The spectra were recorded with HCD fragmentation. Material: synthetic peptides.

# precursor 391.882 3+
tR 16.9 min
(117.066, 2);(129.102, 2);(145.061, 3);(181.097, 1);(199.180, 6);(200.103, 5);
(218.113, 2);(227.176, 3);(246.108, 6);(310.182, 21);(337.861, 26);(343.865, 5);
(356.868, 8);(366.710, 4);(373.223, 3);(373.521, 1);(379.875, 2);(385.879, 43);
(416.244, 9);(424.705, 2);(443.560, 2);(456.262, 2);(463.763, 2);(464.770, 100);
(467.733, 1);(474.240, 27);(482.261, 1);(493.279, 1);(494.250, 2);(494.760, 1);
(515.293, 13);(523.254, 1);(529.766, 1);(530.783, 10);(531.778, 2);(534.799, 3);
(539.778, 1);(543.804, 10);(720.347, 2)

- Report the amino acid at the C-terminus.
  Arginine, i.e. R.

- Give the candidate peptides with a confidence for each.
  SGTPVSIRSNR, probability 0.99

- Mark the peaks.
  y6^2	366.710
y7^2	416.244
y8^2	464.770
y8^3	310.182
y9^2	515.293
y9^3	343.865
y10^2	543.804
b2	145.061
b3	246.108
y8-NH3^2	456.262
y10-H2O^2	534.799
a2	117.066
a3	218.113
precursor-H2O^3	385.879